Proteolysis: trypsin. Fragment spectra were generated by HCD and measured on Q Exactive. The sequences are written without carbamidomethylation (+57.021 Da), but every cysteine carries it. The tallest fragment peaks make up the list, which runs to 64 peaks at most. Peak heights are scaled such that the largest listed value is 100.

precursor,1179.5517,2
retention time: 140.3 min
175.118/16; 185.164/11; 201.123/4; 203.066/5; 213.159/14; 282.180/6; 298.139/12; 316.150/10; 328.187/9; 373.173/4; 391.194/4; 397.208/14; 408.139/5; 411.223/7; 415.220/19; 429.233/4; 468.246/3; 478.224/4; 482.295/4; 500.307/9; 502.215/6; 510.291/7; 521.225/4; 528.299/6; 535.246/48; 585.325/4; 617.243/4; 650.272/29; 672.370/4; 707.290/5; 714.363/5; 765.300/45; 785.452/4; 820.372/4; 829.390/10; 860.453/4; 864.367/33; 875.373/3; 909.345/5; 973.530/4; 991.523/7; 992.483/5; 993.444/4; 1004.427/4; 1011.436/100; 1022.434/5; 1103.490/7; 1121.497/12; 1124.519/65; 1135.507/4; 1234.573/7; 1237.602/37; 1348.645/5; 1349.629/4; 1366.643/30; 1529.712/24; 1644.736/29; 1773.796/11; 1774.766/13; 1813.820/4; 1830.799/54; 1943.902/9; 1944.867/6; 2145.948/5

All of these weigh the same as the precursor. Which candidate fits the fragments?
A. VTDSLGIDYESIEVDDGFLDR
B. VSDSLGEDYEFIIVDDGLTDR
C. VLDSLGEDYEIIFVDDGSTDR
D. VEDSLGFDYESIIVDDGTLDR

Choice C (VLDSLGEDYEIIFVDDGSTDR). Compare the matched b and y ions: 3 for A, 2 for B, 26 for C and 1 for D.

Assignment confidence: very strong
What each peak is:
- y1, 175.118
- y3, 391.194
- y4, 478.224
- y5, 535.246
- y6, 650.272
- y7, 765.300
- y8, 864.367
- y9, 1011.436
- y10, 1124.519
- y11, 1237.602
- y12, 1366.643
- y13, 1529.712
- y14, 1644.736
- y15, 1773.796
- y16, 1830.799
- y17, 1943.902
- y19, 2145.948
- b2, 213.159
- b3, 328.187
- b4, 415.220
- b5, 528.299
- b6, 585.325
- b7, 714.363
- b8, 829.390
- b10, 1121.497
- b11, 1234.573
- y12-H2O, 1348.645
- y12-NH3, 1349.629
- b4-H2O, 397.208
- b5-H2O, 510.291
- b10-H2O, 1103.490
- a2, 185.164
- a5, 500.307
- internal SL, 201.123
- internal DS, 203.066
- internal LDS-H2O, 298.139
- internal LDS, 316.150
- internal DSLG, 373.173
- internal EDY, 408.139
- internal LDSL, 429.233
- internal DYEI, 521.225